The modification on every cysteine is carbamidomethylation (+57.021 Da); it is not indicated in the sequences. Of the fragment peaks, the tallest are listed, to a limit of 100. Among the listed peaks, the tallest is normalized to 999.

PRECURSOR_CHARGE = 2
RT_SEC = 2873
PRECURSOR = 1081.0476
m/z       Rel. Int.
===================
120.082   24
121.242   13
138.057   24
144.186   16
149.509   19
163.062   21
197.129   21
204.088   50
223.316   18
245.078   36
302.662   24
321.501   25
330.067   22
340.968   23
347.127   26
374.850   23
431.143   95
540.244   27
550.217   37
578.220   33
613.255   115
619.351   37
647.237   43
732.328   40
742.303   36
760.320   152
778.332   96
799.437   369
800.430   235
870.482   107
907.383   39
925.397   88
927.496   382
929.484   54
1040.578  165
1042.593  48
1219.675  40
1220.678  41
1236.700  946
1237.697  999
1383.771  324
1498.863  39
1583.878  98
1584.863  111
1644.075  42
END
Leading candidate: DEQ(deam)GFSLFPVIGAPAQNEIK (confidence 0.90)
PTMs: deamidation on Q3 | Monoisotopic mass: 2160.0739 Da | Error: +3.1 ppm | Backbone bonds with an ion: 9 of 19 | Source protein: Interleukin-1 receptor-like 1 (IL1RL1, Q01638) | Observed mass: 2160.081 Da | Order not fixed by the main ion series: D1-E2, Q3-G4, S6-L7, P9-V10, P14-K20
Annotated peaks: y7 (799.437) | y8 (870.482) | y9 (927.496) | y10 (1040.578) | y12 (1236.700) | y13 (1383.771) | y15 (1583.878) | b2 (245.078) | b4 (431.143) | b5 (578.220) | b7 (778.332) | b8 (925.397) | y12-NH3 (1219.675) | b6-H2O (647.237) | b7-H2O (760.320) | b8-H2O (907.383) | a5 (550.217) | internal-PV (197.129) | internal-PAQNE (540.244) | immonium F (120.082) | y12-NH3 isotope (1220.678) | y12 isotope (1237.697)

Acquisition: The origin of the sample is Homo sapiens. The sample was digested using trypsin. MS/MS fragmentation: HCD.